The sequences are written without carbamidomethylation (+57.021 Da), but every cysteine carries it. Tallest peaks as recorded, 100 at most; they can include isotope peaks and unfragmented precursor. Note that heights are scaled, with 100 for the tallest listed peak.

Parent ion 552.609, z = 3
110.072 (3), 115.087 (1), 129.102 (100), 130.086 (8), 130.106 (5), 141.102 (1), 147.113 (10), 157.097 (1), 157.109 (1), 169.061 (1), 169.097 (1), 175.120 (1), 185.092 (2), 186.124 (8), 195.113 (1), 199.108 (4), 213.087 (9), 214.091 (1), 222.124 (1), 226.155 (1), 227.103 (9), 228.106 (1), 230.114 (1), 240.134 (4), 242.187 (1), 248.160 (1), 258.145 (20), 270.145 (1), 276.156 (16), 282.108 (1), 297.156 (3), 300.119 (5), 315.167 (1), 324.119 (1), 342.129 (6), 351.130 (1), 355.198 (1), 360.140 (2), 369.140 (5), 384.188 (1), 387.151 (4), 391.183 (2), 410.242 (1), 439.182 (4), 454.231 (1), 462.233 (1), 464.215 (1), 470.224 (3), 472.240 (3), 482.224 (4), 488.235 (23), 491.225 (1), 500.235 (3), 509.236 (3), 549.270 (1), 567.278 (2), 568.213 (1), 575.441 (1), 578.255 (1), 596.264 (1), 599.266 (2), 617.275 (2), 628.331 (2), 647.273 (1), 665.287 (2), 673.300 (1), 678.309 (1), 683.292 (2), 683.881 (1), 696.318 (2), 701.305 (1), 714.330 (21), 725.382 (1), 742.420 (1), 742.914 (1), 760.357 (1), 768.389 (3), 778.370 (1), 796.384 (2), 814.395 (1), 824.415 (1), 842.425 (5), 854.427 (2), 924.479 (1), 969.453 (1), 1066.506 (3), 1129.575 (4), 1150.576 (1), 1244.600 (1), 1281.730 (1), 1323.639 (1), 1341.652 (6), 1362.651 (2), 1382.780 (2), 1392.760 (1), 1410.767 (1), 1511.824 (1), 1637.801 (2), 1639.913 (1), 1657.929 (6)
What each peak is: y1-18 at 129.102, y4 at 488.235, y6 at 714.330, y2-18 at 258.145, y2 at 276.156, y1 at 147.113, y1-17 at 130.086, y12 at 1341.652, internal-EPD at 342.129, internal-PDS at 300.119, y1-18 13C at 130.106, y7 at 842.425, internal-PEPD at 439.182, internal-PDSS at 387.151, y10 at 1129.575, y4-18 at 470.224, b5-18 at 509.236, internal-PDSSI at 500.235, b3-18 at 297.156, y5-18 at 599.266, internal-PDSSIK at 628.331, b8-18 at 796.384, y6-18 at 696.318, b13-18 at 1362.651, y5 at 617.275, y3 at 391.183, b7 at 701.305, b8 at 814.395, internal-PDS-18 at 282.108, b9-18 at 924.479, y11 at 1244.600, b2-18 at 169.061, b6-18 at 596.264, internal-KPE at 355.198, y7-18 at 824.415, b11-18 at 1150.576, y12-18 at 1323.639, b3 at 315.167, internal-EPD-18 at 324.119
Assignment: EGKPDSSIKPEPDEK (firm)
Molecular formula: C70H114N18O28
Monoisotopic mass: 1654.8050 Da
Species: Spodoptera frugiperda
Precursor neutral mass: 1654.805 Da

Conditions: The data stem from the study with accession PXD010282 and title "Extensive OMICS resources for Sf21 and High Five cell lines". Species in the dataset: Spodoptera frugiperda and Trichoplusia ni. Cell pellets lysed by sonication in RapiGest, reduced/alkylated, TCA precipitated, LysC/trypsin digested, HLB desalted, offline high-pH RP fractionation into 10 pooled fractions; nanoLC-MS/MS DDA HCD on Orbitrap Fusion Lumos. Recorded for this sample: strain: Sf21; material: cells; extract: tryptic peptides, high pH reversed-phase prefractionated; method: MaxQuant Andromeda peak list, HCD FTMS. The digesting enzyme was trypsin. Multiply charged fragments may be listed at their singly charged m/z, since the data were charge-deconvoluted.